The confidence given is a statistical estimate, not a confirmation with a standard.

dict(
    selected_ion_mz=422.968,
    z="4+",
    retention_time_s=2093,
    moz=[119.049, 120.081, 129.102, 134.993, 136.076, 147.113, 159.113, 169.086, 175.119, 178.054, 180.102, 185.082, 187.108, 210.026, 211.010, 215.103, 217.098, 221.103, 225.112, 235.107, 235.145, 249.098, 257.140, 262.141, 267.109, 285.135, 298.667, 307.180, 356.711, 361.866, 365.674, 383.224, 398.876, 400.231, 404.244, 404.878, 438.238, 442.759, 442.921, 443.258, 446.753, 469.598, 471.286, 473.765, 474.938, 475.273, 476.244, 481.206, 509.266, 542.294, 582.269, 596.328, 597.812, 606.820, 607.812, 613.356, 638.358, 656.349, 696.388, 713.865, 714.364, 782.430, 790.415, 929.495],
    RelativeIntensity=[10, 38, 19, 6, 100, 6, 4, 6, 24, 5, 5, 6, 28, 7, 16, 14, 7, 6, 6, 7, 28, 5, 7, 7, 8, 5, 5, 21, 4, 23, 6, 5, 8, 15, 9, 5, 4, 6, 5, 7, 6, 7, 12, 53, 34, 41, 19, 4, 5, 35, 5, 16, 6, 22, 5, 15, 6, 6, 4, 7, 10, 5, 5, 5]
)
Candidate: YVDVEHFSVPQGRR (prob. 99%)
PTMs: none
Formula: C75H113N23O22
Matched intensity: 67%
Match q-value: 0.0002
Observed mass: 1687.843 Da
Peak assignments:
  175.12 y1
  613.36 y5
  307.18 y5(2+)
  356.71 y6(2+)
  400.23 y7(2+)
  473.77 y8(2+)
  542.29 y9(2+)
  361.87 y9(3+)
  606.82 y10(2+)
  404.88 y10(3+)
  656.35 y11(2+)
  713.87 y12(2+)
  476.24 y12(3+)
  509.27 y13(3+)
  596.33 y5-NH3
  298.67 y5-NH3(2+)
  782.43 y7-NH3
  929.50 y8-NH3
  597.81 y10-H2O(2+)
  235.15 a2
  159.11 internal-SV-CO
  187.11 internal-SV
  215.10 internal-VD
  217.10 internal-FS-H2O
  235.11 internal-FS
  249.10 internal-EH-H2O
  257.14 internal-HF-CO
  267.11 internal-EH
  285.14 internal-HF
  481.21 internal-DVEH
  120.08 immonium F
  136.08 immonium Y
  714.36 y12(2+) isotope

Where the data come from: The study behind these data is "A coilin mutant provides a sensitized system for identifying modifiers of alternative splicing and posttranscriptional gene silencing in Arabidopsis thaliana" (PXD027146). In terms of species, the sample is from Arabidopsis thaliana. The sample: strain: Col-0; material: seedlings; time: 2 weeks old. Digestion: trypsin. The mass spectrometer used was Q Exactive, with HCD as the fragmentation method.